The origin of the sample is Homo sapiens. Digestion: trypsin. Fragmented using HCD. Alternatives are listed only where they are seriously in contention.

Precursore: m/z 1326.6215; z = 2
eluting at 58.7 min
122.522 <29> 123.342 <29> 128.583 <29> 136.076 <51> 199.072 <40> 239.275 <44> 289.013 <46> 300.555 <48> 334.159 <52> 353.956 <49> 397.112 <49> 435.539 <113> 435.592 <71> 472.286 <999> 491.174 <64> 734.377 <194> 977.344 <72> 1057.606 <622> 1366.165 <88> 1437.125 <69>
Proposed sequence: [-17.0265]-QEYSENNENYIEVPLIFDPVTR
How sure: 0.60
Neutral mass: 2651.228 Da
Peak labels:
immonium Y: 136.076
y(4): 472.286
b(4): 491.174
y(6): 734.377
b(8): 977.344
y(9): 1057.606